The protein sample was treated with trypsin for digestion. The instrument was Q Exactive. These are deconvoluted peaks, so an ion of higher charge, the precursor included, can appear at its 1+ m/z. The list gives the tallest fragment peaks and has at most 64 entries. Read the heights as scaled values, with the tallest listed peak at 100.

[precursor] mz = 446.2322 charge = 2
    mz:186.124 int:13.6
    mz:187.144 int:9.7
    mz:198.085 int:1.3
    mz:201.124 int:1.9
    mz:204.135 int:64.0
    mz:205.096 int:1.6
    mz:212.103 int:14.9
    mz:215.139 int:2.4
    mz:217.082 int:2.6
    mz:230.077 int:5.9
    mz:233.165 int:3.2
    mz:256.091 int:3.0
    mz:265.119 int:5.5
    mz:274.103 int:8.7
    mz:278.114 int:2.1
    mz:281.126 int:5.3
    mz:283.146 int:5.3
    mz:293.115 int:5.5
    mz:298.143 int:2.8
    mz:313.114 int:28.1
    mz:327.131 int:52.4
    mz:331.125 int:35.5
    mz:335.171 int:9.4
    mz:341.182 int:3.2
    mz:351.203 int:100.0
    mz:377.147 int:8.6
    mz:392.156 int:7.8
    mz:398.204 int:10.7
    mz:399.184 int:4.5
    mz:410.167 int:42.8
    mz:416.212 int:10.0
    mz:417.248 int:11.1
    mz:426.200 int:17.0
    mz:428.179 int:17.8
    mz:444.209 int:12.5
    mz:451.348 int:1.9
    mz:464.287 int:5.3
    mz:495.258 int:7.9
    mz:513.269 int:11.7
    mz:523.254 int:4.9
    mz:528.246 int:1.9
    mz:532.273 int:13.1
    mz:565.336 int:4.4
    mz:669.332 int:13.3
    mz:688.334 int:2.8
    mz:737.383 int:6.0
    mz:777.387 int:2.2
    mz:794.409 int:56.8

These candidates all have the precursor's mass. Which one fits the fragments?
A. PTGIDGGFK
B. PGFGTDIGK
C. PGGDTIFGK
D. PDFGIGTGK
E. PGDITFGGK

Best fit: C
Looking at matched b and y ions, we get 3 for A, 4 for B, 10 for C, 3 for D and 4 for E.

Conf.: 99%
Peak annotations: 186.124 y2-H2O, 187.144 int TI-CO, 204.135 y2, 205.096 int FG, 212.103 b3, 215.139 int TI, 217.082 int DT, 230.077 int GGD, 256.091 int GDT-H2O, 274.103 int GDT, 327.131 b4, 331.125 int GGDT, 351.203 y3, 410.167 b5-H2O, 428.179 b5, 464.287 y4, 523.254 b6-H2O, 565.336 y5, 688.334 b7, 737.383 y7, 777.387 y8-NH3, 794.409 y8